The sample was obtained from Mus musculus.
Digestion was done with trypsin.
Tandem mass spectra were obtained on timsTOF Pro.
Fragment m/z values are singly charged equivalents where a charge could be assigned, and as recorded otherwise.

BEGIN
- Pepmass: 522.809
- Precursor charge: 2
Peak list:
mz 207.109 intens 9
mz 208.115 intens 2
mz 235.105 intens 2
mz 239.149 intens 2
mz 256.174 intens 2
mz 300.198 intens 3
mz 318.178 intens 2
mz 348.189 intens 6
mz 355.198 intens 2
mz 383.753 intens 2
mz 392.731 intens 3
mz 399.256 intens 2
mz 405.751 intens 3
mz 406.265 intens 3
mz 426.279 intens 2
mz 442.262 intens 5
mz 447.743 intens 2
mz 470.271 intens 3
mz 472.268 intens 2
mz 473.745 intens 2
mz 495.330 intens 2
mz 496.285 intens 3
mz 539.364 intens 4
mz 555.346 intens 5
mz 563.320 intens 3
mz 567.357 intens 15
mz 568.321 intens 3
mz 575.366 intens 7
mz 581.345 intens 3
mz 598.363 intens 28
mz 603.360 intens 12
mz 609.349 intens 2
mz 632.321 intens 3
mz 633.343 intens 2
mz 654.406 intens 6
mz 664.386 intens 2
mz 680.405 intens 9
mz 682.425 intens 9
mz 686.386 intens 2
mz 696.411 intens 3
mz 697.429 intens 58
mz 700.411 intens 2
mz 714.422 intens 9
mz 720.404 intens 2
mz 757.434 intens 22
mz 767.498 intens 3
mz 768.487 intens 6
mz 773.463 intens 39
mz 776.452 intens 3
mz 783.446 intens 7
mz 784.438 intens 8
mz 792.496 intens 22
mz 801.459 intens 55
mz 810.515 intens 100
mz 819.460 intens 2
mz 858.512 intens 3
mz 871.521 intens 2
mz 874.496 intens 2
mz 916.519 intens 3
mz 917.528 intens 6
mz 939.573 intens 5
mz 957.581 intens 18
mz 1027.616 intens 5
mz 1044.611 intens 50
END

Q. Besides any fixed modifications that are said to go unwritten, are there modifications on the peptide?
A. None to report.

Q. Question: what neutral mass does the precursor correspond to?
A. Neutral mass: 1043.603 Da; formula: (m/z − 1.00728) × 2.

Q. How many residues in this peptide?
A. 9 residues in total.

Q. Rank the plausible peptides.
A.
#1 SFLVRPTPK [secure]

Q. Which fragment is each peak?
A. {"y7": 810.515, "y6": 697.429, "b7": 801.459, "precursor": 1044.611, "a7": 773.463, "y5": 598.363, "y7-H2O": 792.496, "y8": 957.581, "b5": 603.360, "a2": 207.109, "y6-NH3": 680.405, "b7-NH3": 784.438, "a5": 575.366, "b7-H2O": 783.446, "b3": 348.189, "y4": 442.262, "y8-H2O": 939.573, "b2": 235.105, "b6": 700.411, "internal VR": 256.174}